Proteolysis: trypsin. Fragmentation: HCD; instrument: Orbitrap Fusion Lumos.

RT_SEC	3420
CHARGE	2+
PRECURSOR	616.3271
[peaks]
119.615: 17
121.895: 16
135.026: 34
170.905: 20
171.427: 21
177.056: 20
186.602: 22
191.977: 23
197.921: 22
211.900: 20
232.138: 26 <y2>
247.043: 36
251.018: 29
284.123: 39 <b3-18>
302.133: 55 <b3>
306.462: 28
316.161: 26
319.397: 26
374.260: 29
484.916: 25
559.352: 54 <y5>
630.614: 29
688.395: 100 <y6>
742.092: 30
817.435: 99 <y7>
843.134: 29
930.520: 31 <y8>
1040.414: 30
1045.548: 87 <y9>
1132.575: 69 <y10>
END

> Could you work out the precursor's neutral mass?
1230.640 Da, where the mass equals 2 times (m/z − 1.00728).

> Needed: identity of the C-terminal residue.
Arginine [R].

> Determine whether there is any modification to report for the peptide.
Yes - deamidation on Q5.

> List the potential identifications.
{"VSDLQ(+0.98)ETLIGR": 0.99}

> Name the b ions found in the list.
b3.

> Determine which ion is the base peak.
That peak, m/z 688.395, is y6: the last 6 residues (ETLIGR), charge 1+.

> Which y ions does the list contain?
y2, y5, y6, y7, y8, y9 and y10.

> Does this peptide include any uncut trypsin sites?
It has none.